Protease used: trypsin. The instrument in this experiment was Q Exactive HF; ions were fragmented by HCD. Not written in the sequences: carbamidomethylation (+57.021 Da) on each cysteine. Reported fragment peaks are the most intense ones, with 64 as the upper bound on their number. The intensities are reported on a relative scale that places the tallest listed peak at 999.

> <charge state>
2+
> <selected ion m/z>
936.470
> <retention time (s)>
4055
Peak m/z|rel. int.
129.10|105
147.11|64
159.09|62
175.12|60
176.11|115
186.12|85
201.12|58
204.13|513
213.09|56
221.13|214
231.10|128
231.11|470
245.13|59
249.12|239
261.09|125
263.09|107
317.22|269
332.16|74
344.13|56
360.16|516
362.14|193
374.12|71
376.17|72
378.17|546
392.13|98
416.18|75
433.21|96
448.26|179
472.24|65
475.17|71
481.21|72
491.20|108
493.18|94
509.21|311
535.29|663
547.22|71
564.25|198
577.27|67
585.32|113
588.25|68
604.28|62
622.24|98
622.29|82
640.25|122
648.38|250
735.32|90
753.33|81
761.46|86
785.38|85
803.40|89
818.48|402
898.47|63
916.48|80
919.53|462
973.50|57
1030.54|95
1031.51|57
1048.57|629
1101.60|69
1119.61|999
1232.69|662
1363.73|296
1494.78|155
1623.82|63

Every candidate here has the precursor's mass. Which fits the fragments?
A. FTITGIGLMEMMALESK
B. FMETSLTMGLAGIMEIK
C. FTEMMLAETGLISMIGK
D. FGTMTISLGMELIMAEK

It is C, FTEMMLAETGLISMIGK.

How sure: 99%
What each peak is:
129.10 → y1-H2O
147.11 → y1
186.12 → y2-H2O
201.12 → int IS
204.13 → y2
213.09 → int TE-H2O
221.13 → a2
231.10 → int TE
231.11 → b2-H2O
245.13 → int ML
249.12 → b2
261.09 → int EM
263.09 → int MM
317.22 → y3
332.16 → int ISM
344.13 → int TEM-H2O
360.16 → b3-H2O
362.14 → int TEM
374.12 → int EMM-H2O
376.17 → int MML
378.17 → b3
392.13 → int EMM
448.26 → y4
481.21 → a4
491.20 → b4-H2O
493.18 → int TEMM
509.21 → b4
535.29 → y5
622.24 → b5-H2O
640.25 → b5
648.38 → y6
735.32 → b6-H2O
753.33 → b6
761.46 → y7
818.48 → y8
919.53 → y9
1048.57 → y10
1101.60 → y11-H2O
1119.61 → y11
1232.69 → y12
1363.73 → y13
1494.78 → y14
1623.82 → y15